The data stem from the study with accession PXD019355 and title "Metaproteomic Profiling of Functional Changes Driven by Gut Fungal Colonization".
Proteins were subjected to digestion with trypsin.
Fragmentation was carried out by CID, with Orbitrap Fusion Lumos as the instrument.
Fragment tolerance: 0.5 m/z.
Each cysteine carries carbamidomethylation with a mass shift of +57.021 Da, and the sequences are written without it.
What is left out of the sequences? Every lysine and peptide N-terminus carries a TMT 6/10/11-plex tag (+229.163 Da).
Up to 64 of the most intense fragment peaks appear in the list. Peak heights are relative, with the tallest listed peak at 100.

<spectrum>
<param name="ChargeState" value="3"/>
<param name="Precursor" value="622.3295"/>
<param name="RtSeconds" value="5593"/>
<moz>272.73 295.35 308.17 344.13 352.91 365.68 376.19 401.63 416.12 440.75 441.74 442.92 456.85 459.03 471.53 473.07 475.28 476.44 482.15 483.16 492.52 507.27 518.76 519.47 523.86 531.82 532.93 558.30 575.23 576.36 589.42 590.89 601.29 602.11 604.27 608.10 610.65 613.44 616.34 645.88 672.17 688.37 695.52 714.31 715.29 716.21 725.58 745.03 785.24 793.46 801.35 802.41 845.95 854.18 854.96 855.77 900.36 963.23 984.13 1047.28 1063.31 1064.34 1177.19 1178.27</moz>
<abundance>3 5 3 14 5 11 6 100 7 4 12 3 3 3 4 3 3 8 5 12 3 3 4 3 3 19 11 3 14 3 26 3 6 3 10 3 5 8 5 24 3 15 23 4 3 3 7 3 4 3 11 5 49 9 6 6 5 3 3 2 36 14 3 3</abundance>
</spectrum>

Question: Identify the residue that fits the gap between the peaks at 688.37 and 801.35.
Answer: With a residue mass of 113.08, leucine or isoleucine (L/I) matches the gap of 112.98.

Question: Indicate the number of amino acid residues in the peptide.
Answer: Residues: 13.

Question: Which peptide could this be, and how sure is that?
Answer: ADRDDYVIIVWDR (firm)

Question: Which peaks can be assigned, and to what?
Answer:
575.23: y4
688.37: y5
801.35: y6
900.36: y7
1063.31: y8
416.12: b2
344.13: b4(2+)
483.16: b6(2+)
589.42: b8(2+)
645.88: b9(2+)
695.52: b10(2+)
845.95: b12(2+)
441.74: y7-18(2+)
785.24: b5-17
401.63: y6(2+) or b5(2+)
576.36: y4+i

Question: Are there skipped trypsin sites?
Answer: 1 missed, following R3.